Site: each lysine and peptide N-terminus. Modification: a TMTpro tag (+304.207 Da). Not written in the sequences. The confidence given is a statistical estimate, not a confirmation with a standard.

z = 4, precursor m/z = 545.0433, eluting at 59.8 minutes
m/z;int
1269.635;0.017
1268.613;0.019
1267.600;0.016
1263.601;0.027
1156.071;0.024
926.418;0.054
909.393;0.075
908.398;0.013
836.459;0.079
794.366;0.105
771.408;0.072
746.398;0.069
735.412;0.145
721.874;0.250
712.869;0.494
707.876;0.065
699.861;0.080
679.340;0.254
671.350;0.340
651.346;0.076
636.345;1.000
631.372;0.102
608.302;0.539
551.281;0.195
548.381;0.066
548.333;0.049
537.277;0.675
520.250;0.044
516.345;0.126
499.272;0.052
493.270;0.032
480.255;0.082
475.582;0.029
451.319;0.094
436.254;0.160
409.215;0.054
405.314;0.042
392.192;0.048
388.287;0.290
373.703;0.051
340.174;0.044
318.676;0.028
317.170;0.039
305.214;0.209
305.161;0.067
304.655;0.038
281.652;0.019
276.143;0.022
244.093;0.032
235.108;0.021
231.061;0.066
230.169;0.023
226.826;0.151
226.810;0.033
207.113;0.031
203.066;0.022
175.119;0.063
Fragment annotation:
* 175.12 = y(1)
* 203.07 = int DD-CO
* 207.11 = int SF-CO
* 231.06 = int DD
* 235.11 = int SF
* 244.09 = int DGA
* 305.16 = y(2)-NH3
* 305.21 = cleaved tag
* 318.68 = y(6)++
* 392.19 = y(3)-NH3
* 409.22 = y(3)
* 436.25 = b(1)
* 480.26 = y(4)
* 520.25 = y(5)-NH3
* 537.28 = y(5)
* 548.33 = int DK
* 551.28 = b(2)
* 608.30 = b(3)
* 636.35 = y(6)
* 651.35 = a(4)
* 671.35 = b(7)++
* 679.34 = b(4)
* 712.87 = b(8)-H2O++
* 721.87 = b(8)++
* 735.41 = y(7)
* 771.41 = b(9)++
* 794.37 = b(5)
* 836.46 = y(8)
* 909.39 = b(6)
Candidates:
1. MDGADDKTVVGASFR (firm)
Modifications: only the fixed ones
Calculated monoisotopic mass: 2176.1443 Da
Matched intensity: 76%
Source protein: Outer membrane protein beta-barrel domain-containing protein (Bd3340, Q6MI35)
Position in protein: 106-120
Organism: Bdellovibrio bacteriovorus
Neutral mass: 2176.144 Da

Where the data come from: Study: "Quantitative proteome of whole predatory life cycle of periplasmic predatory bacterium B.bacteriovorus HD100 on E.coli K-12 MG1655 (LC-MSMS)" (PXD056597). Sample species: Bdellovibrio bacteriovorus HD100. The sample: strain: HD100 and K-12 MG1655; material: cell pellet; genotype: wild type; medium: Ca/HEPES buffer. Digest: trypsin. The instrument in this experiment was Orbitrap Fusion Lumos.